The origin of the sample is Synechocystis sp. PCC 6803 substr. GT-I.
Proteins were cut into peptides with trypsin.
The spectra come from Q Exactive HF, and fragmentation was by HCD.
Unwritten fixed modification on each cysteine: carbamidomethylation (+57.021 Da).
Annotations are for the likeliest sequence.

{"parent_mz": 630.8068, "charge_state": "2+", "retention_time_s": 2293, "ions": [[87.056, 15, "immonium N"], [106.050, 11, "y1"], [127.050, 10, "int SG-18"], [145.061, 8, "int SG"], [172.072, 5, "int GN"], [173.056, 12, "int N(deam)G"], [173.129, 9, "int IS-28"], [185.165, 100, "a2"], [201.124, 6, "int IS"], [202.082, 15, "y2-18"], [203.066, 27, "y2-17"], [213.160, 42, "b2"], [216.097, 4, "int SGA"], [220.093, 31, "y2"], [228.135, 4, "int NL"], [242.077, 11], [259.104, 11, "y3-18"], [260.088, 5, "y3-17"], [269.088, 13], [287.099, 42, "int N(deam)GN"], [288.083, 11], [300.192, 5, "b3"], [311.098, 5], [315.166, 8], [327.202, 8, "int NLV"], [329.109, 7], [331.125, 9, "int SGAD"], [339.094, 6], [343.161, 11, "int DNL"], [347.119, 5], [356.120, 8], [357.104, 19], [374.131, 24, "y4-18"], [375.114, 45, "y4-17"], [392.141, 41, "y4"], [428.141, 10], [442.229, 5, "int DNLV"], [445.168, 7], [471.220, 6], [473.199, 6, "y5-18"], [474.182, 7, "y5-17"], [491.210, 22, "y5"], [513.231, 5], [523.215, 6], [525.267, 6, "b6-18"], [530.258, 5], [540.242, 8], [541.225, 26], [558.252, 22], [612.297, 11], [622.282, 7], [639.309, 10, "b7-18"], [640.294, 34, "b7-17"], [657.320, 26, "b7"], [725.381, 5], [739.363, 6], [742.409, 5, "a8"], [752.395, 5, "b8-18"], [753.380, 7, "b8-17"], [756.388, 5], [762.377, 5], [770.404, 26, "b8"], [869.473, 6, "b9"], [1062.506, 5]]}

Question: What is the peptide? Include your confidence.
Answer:
1. VISGADNLVN(deam)GNS (strong, 95%)

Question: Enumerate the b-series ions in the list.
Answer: b2, b3, b7, b8 and b9.

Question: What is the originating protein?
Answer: Putative thylakoid lumen peptidyl-prolyl cis-trans isomerase sll0408 (sll0408, Q55118), residues 367 to 379.

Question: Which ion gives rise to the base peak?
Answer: The m/z 185.165 peak is a2, meaning the first 2 residues (VI), charge 1+, minus CO.

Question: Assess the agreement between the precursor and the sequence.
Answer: Against the calculated m/z of 630.8070, the error is -0.2 ppm.